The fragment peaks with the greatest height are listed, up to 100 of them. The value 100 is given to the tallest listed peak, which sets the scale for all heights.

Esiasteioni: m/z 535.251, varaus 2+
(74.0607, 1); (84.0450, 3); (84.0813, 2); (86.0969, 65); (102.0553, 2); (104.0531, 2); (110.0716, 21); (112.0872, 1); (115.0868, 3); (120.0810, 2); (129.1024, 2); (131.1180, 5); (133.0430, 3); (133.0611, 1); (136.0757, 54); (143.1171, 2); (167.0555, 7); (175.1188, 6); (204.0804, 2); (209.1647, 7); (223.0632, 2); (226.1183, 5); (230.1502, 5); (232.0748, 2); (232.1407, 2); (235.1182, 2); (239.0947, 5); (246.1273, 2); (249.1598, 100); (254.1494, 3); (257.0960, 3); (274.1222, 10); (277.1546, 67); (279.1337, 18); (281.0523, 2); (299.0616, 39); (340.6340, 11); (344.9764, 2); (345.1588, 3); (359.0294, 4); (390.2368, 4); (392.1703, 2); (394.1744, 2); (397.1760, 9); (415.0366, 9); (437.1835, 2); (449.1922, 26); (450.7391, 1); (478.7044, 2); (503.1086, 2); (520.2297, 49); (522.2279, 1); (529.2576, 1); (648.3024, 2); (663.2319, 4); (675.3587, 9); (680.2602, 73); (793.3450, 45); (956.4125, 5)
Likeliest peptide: LYIC[Carbamidomethyl]AGC[Carbamidomethyl]GR
Probability correct: 0.99
Modified residues: carbamidomethylation on C4 and carbamidomethylation on C7
Chemical formula: C44H72N14O13S2
Share of listed intensity explained: 75%
Protein: Zinc finger protein 771 (ZNF771, Q7L3S4)
Position in protein: 286-294
Organism: Homo sapiens
Measured neutral mass: 1068.487 Da
Annotation: {"immonium L/I": 86.0969, "immonium R-NH3": 112.0872, "immonium C(cam)": 133.0430, "immonium Y": 136.0757, "y1": 175.1188, "C[Carbamidomethyl]A-CO internal": 204.0804, "C[Carbamidomethyl]A internal": 232.0748, "y2": 232.1407, "IC[Carbamidomethyl]-CO internal": 246.1273, "a2": 249.1598, "IC[Carbamidomethyl] internal": 274.1222, "b2": 277.1546, "y6++": 340.6340, "IC[Carbamidomethyl]A internal": 345.1588, "b3": 390.2368, "y3": 392.1703, "y7++": 397.1760, "YIC[Carbamidomethyl] internal": 437.1835, "y4": 449.1922, "y8++": 478.7044, "y5": 520.2297, "y6-NH3": 663.2319, "y6": 680.2602, "y7": 793.3450, "y8": 956.4125}

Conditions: The sample was sourced from Homo sapiens. The protein sample was treated with trypsin for digestion. Fragmentation | HCD.